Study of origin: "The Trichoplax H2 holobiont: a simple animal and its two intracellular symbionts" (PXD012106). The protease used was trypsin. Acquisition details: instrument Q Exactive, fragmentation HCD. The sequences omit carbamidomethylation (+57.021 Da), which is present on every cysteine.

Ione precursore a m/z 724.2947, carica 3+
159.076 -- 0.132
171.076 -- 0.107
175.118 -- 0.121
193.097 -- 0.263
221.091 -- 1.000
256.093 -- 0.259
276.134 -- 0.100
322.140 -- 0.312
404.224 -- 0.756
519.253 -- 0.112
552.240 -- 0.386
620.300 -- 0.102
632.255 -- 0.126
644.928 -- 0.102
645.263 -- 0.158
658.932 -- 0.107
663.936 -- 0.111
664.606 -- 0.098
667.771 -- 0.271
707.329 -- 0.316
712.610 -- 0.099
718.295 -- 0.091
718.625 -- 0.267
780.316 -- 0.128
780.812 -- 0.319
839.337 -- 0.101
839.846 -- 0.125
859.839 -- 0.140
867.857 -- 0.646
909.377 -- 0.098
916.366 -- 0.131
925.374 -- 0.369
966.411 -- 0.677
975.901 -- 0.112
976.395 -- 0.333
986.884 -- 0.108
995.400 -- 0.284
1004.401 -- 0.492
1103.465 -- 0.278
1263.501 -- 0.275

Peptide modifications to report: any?
No, none to report.

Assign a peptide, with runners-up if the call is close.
{"YGTDGTQNACHGSDSTDSAAR": "confident, 99%"}

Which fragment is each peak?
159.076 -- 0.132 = int. GT
171.076 -- 0.107 = unknown
175.118 -- 0.121 = y1
193.097 -- 0.263 = a2
221.091 -- 1.000 = b2
256.093 -- 0.259 = unknown
276.134 -- 0.100 = unknown
322.140 -- 0.312 = b3
404.224 -- 0.756 = y4
519.253 -- 0.112 = y5
552.240 -- 0.386 = y11²⁺
620.300 -- 0.102 = y6
632.255 -- 0.126 = y12²⁺
644.928 -- 0.102 = unknown
645.263 -- 0.158 = unknown
658.932 -- 0.107 = unknown
663.936 -- 0.111 = unknown
664.606 -- 0.098 = unknown
667.771 -- 0.271 = y13²⁺
707.329 -- 0.316 = y7
712.610 -- 0.099 = unknown
718.295 -- 0.091 = prec-H2O³⁺
718.625 -- 0.267 = prec-NH3³⁺
780.316 -- 0.128 = y15-NH3²⁺
780.812 -- 0.319 = unknown
839.337 -- 0.101 = y16²⁺
839.846 -- 0.125 = y16²⁺ 13C
859.839 -- 0.140 = unknown
867.857 -- 0.646 = y17²⁺
909.377 -- 0.098 = y9
916.366 -- 0.131 = y18-H2O²⁺
925.374 -- 0.369 = y18²⁺
966.411 -- 0.677 = y10
975.901 -- 0.112 = y19²⁺
976.395 -- 0.333 = unknown
986.884 -- 0.108 = unknown
995.400 -- 0.284 = y20-H2O²⁺
1004.401 -- 0.492 = y20²⁺
1103.465 -- 0.278 = y11
1263.501 -- 0.275 = y12

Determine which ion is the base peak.
You are looking at b2 at m/z 221.091, which corresponds to the first 2 residues (YG), charge 1+.

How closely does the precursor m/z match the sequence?
Referenced to the computed m/z of 724.2945, the error is +0.2 ppm.

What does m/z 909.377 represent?
The signal at m/z 909.377 is annotated y9: the last 9 residues (SDSTDSAAR), charge 1+.